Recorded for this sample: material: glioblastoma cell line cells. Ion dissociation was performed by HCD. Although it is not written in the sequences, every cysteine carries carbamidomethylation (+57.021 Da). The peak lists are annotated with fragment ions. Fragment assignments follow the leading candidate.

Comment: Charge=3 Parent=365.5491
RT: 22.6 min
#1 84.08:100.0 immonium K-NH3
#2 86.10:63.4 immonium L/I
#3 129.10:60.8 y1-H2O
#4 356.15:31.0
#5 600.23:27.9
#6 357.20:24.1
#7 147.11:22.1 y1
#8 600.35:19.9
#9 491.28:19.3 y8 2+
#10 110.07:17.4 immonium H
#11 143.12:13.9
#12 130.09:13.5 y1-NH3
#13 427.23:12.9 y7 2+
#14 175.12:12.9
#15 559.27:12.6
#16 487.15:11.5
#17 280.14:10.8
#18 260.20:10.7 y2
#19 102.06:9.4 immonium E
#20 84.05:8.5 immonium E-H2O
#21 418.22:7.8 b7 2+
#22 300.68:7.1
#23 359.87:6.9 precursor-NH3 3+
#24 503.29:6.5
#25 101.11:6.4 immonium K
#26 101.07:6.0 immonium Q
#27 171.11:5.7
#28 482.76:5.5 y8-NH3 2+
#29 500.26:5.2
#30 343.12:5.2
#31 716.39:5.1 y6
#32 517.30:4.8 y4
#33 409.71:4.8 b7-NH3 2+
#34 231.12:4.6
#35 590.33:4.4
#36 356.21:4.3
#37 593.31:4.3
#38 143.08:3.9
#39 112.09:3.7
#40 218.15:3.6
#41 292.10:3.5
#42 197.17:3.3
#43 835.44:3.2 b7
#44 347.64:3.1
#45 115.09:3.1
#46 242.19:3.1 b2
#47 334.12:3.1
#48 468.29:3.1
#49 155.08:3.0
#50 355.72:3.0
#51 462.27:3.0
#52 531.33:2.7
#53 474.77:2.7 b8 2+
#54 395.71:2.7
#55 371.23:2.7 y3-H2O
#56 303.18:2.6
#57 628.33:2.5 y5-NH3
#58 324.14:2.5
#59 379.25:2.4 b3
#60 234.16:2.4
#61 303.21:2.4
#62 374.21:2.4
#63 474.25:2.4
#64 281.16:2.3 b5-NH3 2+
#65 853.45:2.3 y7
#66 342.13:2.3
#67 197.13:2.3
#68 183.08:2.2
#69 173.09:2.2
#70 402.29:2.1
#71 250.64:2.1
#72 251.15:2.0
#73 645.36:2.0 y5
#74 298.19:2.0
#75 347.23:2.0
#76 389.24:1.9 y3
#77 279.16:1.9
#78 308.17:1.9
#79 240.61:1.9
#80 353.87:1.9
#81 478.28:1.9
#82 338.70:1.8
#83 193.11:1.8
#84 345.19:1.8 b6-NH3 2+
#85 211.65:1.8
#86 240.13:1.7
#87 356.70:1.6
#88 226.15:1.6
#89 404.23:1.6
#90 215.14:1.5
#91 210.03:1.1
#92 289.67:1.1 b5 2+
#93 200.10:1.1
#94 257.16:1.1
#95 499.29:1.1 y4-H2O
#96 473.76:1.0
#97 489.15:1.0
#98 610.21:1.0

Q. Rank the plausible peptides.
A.
- LKHAQQELK	99%

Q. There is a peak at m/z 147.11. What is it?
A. The peak at m/z 147.11 is y1: the last residue (K), charge 1+.

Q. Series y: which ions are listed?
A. y1, y2, y3, y4, y5, y6, y7 and y8.

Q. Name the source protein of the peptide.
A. Structural maintenance of chromosomes protein 2 (SMC2, O95347), residues 423 to 431.

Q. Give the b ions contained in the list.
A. b2, b3, b5, b7 and b8.